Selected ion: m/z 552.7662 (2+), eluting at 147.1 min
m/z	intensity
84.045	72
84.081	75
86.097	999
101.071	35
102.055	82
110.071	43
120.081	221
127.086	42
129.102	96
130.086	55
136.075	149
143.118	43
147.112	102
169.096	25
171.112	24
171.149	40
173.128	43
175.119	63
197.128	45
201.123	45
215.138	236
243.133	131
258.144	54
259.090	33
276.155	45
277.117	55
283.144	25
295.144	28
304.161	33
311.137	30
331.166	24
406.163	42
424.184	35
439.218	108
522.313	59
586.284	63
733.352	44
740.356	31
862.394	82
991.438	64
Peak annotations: 84.045: imm(E-18), 84.081: imm(K-17), 86.097: imm(L/I), 102.055: imm(E), 120.081: imm(F), 129.102: y1-18, 130.086: y1-17, 136.075: imm(Y), 147.112: y1, 215.138: a2, 243.133: b2, 258.144: y2-18, 259.090: internal EE, 276.155: y2, 277.117: internal EF, 283.144: internal FY-28, 295.144: internal FF, 311.137: internal FY, 406.163: internal EEF, 424.184: internal EFF, 439.218: y3, 586.284: y4, 733.352: y5, 862.394: y6, 991.438: y7
Possible peptides: {"IEEFFYEK": "99%"}
Modified residues: none
Theoretical neutral mass: 1103.5175 Da
Intensity explained: 83%
Bonds covered: 7 of 7
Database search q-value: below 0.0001
Protein: Endophilin-B2b isoform X1 (sh3glb2b, A0A8M9Q303)
Residues: 76-83
Order not fixed by the main ion series: none

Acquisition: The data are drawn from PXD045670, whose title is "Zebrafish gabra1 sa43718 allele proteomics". Sample: Danio rerio. Sample conditions: material: whole brain homogenate. Proteolysis: trypsin. Instrument: Q Exactive.